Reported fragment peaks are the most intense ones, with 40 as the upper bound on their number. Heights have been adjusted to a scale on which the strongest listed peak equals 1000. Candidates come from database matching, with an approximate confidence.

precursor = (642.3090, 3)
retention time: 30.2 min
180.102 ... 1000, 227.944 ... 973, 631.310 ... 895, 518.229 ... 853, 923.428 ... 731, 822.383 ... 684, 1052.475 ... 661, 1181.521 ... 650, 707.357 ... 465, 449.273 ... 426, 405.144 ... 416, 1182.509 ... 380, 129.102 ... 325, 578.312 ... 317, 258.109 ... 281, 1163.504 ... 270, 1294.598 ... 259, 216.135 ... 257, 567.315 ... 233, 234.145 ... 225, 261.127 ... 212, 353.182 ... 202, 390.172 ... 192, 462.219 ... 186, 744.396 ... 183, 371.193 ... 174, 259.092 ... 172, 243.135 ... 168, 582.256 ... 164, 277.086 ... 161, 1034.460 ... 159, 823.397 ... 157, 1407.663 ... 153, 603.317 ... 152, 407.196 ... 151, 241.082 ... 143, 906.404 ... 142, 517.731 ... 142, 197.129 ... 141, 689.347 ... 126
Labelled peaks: 234.145 (y2 +SK); 449.273 (y4 +SK); 578.312 (y5 +E); 707.357 (y6 +E); 822.383 (y7 +D); 923.428 (y8 +T); 462.219 (y8^2+); 1052.475 (y9 +E); 1181.521 (y10 +E); 1294.598 (y11 +L); 906.404 (y15^2+); 261.127 (b2 +IM(+15.99)); 390.172 (b3 +E); 518.229 (b4 +Q); 631.310 (b5 +L); 744.396 (b6 +L); 129.102 (y1-18); 216.135 (y2-18); 689.347 (y6-18); 1034.460 (y9-18); 517.731 (y9-18^2+); 1163.504 (y10-18); 582.256 (y10-18^2+); 197.129 (b2-64); 567.315 (b5-64); 603.317 (a5); 241.082 (int EE-18); 243.135 (int LE); 258.109 (int EQ); 259.092 (int EE); 277.086 (int M(+15.99)E); 353.182 (int EQL-18); 371.193 (int EQL); 405.144 (int M(+15.99)EQ)
Call: IM(+15.99)EQLLEETDEESKSK
Est. probability: 99%
Competing matches: none
PTMs: oxidation on M2; Elemental formula: C79H133N19O34S; Theoretical neutral mass: 1923.8983 Da; Share of listed intensity explained: 79%; Backbone bonds with an ion: 13 of 15; From protein: Ermin (Ermn, G5BQP2); Position in protein: 135-150; Species: Heterocephalus glaber; Precursor neutral mass: 1923.905 Da; Order taken from the database: S13-K14, S15-K16

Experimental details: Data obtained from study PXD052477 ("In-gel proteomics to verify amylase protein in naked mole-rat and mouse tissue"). Species listed for the study: Mus musculus and Heterocephalus glaber. Conditions of this sample: extract: in-gel tryptic digest. Digested with trypsin. For these measurements the instrument was Orbitrap Exploris 480 and fragmentation was done by HCD.